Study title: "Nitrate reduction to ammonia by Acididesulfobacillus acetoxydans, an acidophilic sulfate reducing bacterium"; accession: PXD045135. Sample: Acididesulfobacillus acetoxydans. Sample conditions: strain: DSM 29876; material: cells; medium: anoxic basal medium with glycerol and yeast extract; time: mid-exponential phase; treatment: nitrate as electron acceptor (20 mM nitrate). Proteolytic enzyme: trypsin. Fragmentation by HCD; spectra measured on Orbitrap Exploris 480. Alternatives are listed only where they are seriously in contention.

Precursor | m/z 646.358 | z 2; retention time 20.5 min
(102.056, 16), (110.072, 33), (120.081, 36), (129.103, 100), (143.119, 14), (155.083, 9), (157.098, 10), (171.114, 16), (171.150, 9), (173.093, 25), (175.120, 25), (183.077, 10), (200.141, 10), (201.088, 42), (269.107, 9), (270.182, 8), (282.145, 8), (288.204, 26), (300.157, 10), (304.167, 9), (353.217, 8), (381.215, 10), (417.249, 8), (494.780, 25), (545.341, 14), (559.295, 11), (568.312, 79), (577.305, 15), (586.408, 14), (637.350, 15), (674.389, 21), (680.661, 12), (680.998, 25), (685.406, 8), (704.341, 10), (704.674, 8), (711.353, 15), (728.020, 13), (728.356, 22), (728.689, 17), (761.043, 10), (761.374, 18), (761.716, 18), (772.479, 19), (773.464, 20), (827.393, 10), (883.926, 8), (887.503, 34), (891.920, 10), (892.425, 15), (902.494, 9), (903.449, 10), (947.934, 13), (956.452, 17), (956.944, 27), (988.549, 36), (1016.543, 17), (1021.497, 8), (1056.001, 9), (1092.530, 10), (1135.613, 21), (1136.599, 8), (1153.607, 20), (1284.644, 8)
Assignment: GVFTDGEKAVLR - 99%
Modified residues: none
Chemical formula: C57H94N16O18
Theoretical neutral mass: 1290.6932 Da
Intensity explained: 41%
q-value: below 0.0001
Order not shown by the fragments: G1-V2, G6-E7, K8-V10
Fragment ions: 102.056 [imm(E)], 120.081 [imm(F)], 129.103 [a2], 157.098 [b2], 175.120 [y1], 288.204 [y2], 304.167 [b3], 494.780 [y9++], 559.295 [b11++], 568.312 [y10++], 586.408 [y5], 637.350 [precursor-H2O++], 772.479 [y7], 887.503 [y8], 988.549 [y9], 1135.613 [y10]
Likely also present: EAVVAAKEETMHMHNEVEKEIR [z=4] - 201.088 [b2], 300.157 [b3], 417.249 [y3], 545.341 [y4], 674.389 [y5], 902.494 [y7], 1016.543 [y8], 1153.607 [y9], 1284.644 [y10]